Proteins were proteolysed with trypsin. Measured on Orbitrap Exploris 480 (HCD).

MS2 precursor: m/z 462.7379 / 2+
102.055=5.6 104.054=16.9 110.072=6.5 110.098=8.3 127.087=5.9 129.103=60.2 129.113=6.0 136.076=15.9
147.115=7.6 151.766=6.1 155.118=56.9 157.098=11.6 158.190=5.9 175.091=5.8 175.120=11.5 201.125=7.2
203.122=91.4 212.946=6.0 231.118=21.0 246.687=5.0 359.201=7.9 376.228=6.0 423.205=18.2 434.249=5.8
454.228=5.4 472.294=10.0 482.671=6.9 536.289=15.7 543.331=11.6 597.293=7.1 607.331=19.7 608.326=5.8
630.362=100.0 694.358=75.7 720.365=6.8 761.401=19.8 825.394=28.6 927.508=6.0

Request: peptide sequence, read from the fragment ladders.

For precursor m/z 462.7379 and charge 2+: neutral mass 923.461 Da.

Start at 19.018 (water plus a proton) and follow the y series from the C-terminus:
y1 175.120: +156.102 = R
y3 423.205: +248.085 = a mass that would fit M(+15.99) + T
y4 536.289: +113.084 = L/I
y5 607.331: +71.042 = A
y6 694.358: +87.027 = S
y7 825.394: +131.036 = M
Subtract the last y ion from the whole peptide (MH+): 99.07 = V

So far the sequence reads VMSAL[gap 248.085]R, with masses in place of the unread parts. Any L could be I.

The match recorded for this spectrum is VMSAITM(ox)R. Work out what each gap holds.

248.085 = TM(ox) (calculated 248.083)
Its calculated mass is 923.457 Da, and the precursor gives 923.461.

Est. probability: 0.99
What each peak is: 630.362 -> y6-CH4SO, 203.122 -> a2, 694.358 -> y6, 825.394 -> y7, 231.118 -> b2, 761.401 -> y7-CH4SO, 607.331 -> y5, 423.205 -> y3, 104.054 -> immonium M, 536.289 -> y4, 543.331 -> y5-CH4SO, 175.120 -> y1, 129.113 -> immonium R, 454.228 -> precursor-NH3++